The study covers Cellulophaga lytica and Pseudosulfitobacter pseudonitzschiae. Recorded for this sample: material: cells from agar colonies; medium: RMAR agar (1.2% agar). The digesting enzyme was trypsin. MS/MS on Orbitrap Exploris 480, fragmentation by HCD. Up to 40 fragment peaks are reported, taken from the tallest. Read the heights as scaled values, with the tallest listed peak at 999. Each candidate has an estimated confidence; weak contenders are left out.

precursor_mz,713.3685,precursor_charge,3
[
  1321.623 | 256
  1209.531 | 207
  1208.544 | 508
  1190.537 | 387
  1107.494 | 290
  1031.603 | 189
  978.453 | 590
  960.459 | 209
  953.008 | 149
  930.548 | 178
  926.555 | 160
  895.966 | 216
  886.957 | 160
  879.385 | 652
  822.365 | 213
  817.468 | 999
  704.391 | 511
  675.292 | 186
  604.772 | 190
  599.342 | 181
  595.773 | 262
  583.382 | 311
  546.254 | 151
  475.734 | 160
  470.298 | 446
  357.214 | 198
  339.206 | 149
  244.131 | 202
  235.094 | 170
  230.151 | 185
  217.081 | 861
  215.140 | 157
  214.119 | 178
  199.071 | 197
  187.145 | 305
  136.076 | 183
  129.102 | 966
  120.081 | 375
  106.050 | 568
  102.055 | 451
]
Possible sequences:
- TKSNDEFGVETILDKLLES | firm
Chemical formula: C93H152N22O35 | Theoretical neutral mass: 2137.0790 Da | Precursor mass error: +2.2 ppm | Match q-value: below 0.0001 | Protein: Cof-like hydrolase (Celly_2401, F0RH14) | Residues: 247-265 | Species: Cellulophaga lytica | Residues whose order the peaks leave open: T1-K2, S3-D5, D14-L16
Fragment annotation:
Imm-E: 102.055
y(1): 106.050
Imm-F: 120.081
int TI-CO: 187.145
int TI: 215.140
y(2)-H2O: 217.081
b(2): 230.151
y(2): 235.094
int DK: 244.131
int LDK: 357.214
int ILDK: 470.298
b(5): 546.254
b(11)-H2O^2: 595.773
b(11)^2: 604.772
b(6): 675.292
y(6): 704.391
y(7): 817.468
b(7): 822.365
b(8): 879.385
b(16)-H2O^2: 886.957
b(16)^2: 895.966
y(8): 930.548
b(9)-H2O: 960.459
b(9): 978.453
y(9): 1031.603
b(10): 1107.494
b(11)-H2O: 1190.537
b(11): 1208.544
b(12): 1321.623